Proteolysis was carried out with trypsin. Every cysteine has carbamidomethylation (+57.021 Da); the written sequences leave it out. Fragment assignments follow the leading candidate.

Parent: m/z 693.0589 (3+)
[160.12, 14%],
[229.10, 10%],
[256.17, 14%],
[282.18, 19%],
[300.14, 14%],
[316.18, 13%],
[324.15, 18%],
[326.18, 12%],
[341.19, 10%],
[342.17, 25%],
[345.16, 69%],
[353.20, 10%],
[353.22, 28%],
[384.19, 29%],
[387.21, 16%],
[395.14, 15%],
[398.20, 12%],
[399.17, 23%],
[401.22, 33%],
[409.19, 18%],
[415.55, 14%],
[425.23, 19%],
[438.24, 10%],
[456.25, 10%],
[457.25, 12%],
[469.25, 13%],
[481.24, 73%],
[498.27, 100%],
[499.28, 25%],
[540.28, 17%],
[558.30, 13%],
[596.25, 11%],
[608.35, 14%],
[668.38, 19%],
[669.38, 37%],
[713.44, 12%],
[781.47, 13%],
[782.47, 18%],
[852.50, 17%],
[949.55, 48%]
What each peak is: 256.17 -> int. ALA | 282.18 -> int. LPA | 326.18 -> y6-NH3++ | 345.16 -> b3 | 353.22 -> int. PALA | 384.19 -> y3-NH3 | 399.17 -> b4-NH3 | 481.24 -> y4-NH3 | 498.27 -> y4 | 668.38 -> y6 | 781.47 -> y7 | 852.50 -> y8 | 949.55 -> y9
Best candidate: NMVAAGSGITLLPALAVPPER
Certainty: high
Mods: none; Molecular formula: C92H157N25O27S; Calculated monoisotopic mass: 2076.1401 Da; Precursor error: +7.1 ppm; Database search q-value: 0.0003; Residues whose order the peaks leave open: N1-V3, A4-L12, A16-V17, P18-R21